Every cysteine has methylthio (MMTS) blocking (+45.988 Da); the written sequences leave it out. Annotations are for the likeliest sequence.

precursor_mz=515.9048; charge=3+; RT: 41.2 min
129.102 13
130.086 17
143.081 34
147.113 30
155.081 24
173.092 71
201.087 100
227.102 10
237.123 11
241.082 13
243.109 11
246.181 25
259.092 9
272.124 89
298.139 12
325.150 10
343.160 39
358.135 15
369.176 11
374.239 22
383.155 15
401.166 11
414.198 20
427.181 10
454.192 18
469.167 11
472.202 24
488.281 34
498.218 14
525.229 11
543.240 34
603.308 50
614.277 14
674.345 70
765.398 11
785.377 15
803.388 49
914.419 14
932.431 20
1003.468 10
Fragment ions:
- y1-18, 129.102
- y1-17, 130.086
- internal AA, 143.081
- y1, 147.113
- a2, 173.092
- b2, 201.087
- internal EE-18, 241.082
- internal NGA, 243.109
- y2, 246.181
- internal EE, 259.092
- b3, 272.124
- b4-18, 325.150
- b4, 343.160
- internal ADNG, 358.135
- y4, 374.239
- internal EAAE, 401.166
- b5-18, 454.192
- b5, 472.202
- y5, 488.281
- b6-18, 525.229
- b6, 543.240
- y6, 603.308
- b7, 614.277
- y7, 674.345
- y8-18, 785.377
- y8, 803.388
- y9-18, 914.419
- y9, 932.431
- y10, 1003.468
Rank 1: AEAAEAAEEADNGAVK (firm)
Modified residues: none
Chemical formula: C62H100N18O28
Calculated monoisotopic mass: 1544.6954 Da
Mass error: -1.9 ppm
Intensity explained: 85%
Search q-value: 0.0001
Organism: Marchantia polymorpha
Measured neutral mass: 1544.693 Da

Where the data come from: Taxon: Marchantia polymorpha. Enzymatic digestion was performed using trypsin. Precursors were fragmented using HCD; instrument: Orbitrap Exploris 480.